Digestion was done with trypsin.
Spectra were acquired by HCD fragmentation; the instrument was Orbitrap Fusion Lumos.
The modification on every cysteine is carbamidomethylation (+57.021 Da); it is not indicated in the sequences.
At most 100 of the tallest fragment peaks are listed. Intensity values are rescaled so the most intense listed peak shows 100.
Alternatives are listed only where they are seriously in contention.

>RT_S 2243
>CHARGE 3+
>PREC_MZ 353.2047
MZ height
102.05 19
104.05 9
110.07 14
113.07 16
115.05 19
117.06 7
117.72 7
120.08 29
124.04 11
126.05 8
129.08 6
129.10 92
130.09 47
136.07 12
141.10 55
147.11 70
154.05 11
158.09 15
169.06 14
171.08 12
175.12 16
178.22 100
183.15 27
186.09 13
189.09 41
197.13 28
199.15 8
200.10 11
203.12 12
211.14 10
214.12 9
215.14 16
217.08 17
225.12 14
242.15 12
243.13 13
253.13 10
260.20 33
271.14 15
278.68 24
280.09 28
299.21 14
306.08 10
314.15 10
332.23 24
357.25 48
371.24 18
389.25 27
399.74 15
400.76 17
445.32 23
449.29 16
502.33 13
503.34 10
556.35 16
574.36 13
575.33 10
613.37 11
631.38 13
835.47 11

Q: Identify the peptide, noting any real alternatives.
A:
1) NAQLELK[GG]K: 99%

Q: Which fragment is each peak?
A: 147.11 (y1) | 389.25 (y2) | 502.33 (y3) | 631.38 (y4) | 186.09 (b2) | 314.15 (b3) | 129.10 (y1-H2O) | 130.09 (y1-NH3) | 371.24 (y2-H2O) | 613.37 (y4-H2O) | 169.06 (b2-NH3) | 158.09 (a2) | 102.05 (E immonium)

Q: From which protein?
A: DnaJ homolog subfamily C member 7 (DNAJC7, Q99615), residues 369 to 376.

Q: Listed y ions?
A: y1, y2, y3 and y4.